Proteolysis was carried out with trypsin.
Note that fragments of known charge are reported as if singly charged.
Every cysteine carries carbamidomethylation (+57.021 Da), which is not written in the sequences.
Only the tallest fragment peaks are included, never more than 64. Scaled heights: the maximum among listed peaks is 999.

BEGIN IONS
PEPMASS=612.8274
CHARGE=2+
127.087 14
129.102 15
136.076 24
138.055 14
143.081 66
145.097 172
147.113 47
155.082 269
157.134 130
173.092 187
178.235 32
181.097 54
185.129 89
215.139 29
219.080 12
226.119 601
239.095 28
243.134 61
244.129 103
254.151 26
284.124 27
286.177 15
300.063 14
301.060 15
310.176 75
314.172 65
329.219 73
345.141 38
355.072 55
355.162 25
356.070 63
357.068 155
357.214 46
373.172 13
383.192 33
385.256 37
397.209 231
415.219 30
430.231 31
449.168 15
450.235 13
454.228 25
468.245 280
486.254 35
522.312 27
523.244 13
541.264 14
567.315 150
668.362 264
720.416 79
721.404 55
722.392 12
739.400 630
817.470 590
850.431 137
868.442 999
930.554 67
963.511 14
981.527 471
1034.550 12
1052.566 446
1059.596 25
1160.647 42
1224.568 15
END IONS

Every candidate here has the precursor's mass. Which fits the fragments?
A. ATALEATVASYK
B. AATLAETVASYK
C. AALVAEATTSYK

A
Totals of matched b and y ions: 14 for A, 11 for B and 4 for C.

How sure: confident
Interpreted peaks: 129.102 = y1-H2O; 136.076 = Y immonium; 145.097 = a2; 147.113 = y1; 155.082 = b2-H2O; 157.134 = int AL-CO; 173.092 = b2; 185.129 = int AL; 215.139 = int LE-CO; 226.119 = b3-H2O; 243.134 = int LE; 244.129 = b3; 286.177 = int TAL; 310.176 = y2; 314.172 = int ALE; 329.219 = a4; 357.214 = b4; 397.209 = y3; 415.219 = int TALE; 450.235 = y4-H2O; 468.245 = y4; 486.254 = b5; 567.315 = y5; 668.362 = y6; 739.400 = y7; 850.431 = y8-H2O; 868.442 = y8; 963.511 = y9-H2O; 981.527 = y9; 1034.550 = y10-H2O; 1052.566 = y10